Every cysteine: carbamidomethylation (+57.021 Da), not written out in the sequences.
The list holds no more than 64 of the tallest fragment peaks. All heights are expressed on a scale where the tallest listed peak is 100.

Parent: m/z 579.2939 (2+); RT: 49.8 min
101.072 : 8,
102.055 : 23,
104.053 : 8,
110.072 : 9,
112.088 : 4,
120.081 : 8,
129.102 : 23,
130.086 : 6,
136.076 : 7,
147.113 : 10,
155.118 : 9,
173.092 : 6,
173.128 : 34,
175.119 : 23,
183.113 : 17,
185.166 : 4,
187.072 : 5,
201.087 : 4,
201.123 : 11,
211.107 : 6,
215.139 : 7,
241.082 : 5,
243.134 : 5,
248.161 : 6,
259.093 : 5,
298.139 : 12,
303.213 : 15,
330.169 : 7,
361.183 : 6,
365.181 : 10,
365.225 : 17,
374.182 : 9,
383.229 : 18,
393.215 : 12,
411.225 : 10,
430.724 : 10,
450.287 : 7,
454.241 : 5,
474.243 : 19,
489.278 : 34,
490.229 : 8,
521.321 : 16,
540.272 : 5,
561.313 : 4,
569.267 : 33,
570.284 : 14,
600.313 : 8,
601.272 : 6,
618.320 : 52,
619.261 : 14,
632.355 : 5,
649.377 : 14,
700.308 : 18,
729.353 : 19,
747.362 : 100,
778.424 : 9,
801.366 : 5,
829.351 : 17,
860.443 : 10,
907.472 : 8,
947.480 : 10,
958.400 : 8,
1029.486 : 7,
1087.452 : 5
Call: (pyro)-QVSIEEGERK, confident
PTMs: cyclisation to pyroglutamate on the N-terminus; Formula: C48H80N14O19; Precursor error: +0.7 ppm; Intensity explained: 63%; Bond coverage: 7 of 9; Organism: Mus musculus; Precursor neutral mass: 1156.573 Da; Residues the ladder does not order: Q1-V2, G7-E8
Identified fragments: 147.113 y1; 303.213 y2; 489.278 y4; 618.320 y5; 747.362 y6; 374.182 y6++; 860.443 y7; 430.724 y7++; 947.480 y8; 474.243 y8++; 211.107 b2; 298.139 b3; 411.225 b4; 129.102 y1-H2O; 130.086 y1-NH3; 600.313 y5-H2O; 729.353 y6-H2O; 365.181 y6-H2O++; 393.215 b4-H2O; 183.113 a2; 383.229 a4; 570.284 precursor-H2O++; 173.128 int(SI-CO); 187.072 int(EG); 201.123 int(SI); 215.139 int(IE-CO); 241.082 int(EE-H2O); 243.134 int(IE); 259.093 int(EE); 101.072 immonium Q; 102.055 immonium E; 112.088 immonium R-NH3

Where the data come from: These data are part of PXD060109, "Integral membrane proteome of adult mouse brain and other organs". The analysed material came from Mus musculus. Recorded for this sample: genotype: wild type; material: bladder; extract: integral membrane fraction (carbonate-extracted); time: adult. Digestion enzyme: trypsin.